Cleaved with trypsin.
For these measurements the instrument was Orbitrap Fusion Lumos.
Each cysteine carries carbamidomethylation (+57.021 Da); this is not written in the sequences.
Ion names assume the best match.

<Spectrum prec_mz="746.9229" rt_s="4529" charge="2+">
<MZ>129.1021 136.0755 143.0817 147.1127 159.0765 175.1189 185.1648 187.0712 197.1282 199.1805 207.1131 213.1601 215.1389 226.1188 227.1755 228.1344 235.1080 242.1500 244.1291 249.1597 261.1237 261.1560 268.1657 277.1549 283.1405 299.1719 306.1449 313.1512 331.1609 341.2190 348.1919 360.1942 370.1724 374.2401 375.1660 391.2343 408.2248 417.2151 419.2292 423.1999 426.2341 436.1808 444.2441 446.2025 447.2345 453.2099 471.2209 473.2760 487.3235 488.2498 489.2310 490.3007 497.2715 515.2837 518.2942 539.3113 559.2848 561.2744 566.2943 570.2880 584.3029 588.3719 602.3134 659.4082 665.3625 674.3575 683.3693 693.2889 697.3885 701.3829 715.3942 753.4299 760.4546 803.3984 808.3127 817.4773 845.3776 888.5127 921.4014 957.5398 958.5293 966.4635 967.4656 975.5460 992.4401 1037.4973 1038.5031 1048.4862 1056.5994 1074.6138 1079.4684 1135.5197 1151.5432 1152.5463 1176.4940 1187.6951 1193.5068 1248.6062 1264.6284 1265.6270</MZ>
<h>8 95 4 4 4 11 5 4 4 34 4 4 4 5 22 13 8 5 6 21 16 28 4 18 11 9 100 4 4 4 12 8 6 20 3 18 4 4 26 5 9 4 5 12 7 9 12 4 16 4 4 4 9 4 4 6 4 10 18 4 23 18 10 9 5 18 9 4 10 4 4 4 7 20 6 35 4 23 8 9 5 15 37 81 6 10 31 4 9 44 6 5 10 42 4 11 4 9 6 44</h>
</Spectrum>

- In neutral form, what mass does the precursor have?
  Neutral mass: 1491.831 Da; formula: (m/z − 1.00728) × 2.

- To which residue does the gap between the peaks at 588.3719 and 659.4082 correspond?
  The gap equals 71.0363 and corresponds to alanine (A), which has a residue mass of 71.0371.

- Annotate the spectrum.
  y1-H2O = 129.1021, Imm-Y = 136.0755, b2 = 143.0817, y1 = 147.1127, internal SA = 159.0765, internal LV-CO = 185.1648, internal TL-H2O = 197.1282, internal LI-CO = 199.1805, internal AY-CO = 207.1131, internal LV = 213.1601, internal TL = 215.1389, internal LI = 227.1755, internal IN = 228.1344, internal AY = 235.1080, y2-NH3 = 244.1291, internal YL-CO = 249.1597, y2 = 261.1560, internal YL = 277.1549, b3 = 306.1449, internal GTAT = 331.1609, internal LIN = 341.2190, internal AYL = 348.1919, y3 = 374.2401, a4 = 391.2343, b4 = 419.2292, y4 = 487.3235, a5 = 490.3007, b5 = 518.2942, y5 = 588.3719, y6 = 659.4082, y7 = 760.4546, y8 = 817.4773, y9 = 888.5127, y10-H2O = 957.5398, y10 = 975.5460, y11-H2O = 1056.5994, y11 = 1074.6138, y12 = 1187.6951

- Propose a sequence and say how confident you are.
    AAYLVSAGTATLINK	confident